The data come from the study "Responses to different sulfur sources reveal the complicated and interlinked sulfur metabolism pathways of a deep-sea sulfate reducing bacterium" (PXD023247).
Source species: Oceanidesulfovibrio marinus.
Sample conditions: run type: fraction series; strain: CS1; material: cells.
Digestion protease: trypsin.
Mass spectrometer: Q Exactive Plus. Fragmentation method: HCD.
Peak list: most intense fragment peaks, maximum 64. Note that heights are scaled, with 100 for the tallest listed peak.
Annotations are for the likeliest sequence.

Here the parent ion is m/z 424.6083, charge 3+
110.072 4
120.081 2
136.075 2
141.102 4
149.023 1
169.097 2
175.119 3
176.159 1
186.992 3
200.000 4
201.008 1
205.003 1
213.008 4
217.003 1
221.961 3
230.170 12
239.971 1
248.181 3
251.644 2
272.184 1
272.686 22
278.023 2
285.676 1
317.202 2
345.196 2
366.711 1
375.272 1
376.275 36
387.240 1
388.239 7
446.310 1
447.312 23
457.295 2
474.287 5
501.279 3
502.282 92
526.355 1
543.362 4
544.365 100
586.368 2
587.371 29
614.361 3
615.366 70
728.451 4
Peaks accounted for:
* 141.102 = internal-PA-CO
* 169.097 = internal-PA
* 230.170 = intact tag
* 272.686 = y3²⁺
* 317.202 = b1
* 376.275 = y1
* 388.239 = b2
* 447.312 = y2
* 474.287 = a3
* 502.282 = b3
* 526.355 = y3-H2O
* 544.365 = y3
* 587.371 = a4
* 615.366 = b4
* 728.451 = b5
Top hit: (tmt)-SANIIPAK(tmt)
Posterior probability: 0.99
Also possible: none in contention
Molecular formula: C52[13C]8H104N12[15N]2O15; Precursor mass error: +1.3 ppm; Cleavages seen: 7 of 7; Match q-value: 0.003; Source protein: Beta sliding clamp (DQK91_03980, A0A6P1ZNG6); Protein positions: 17-24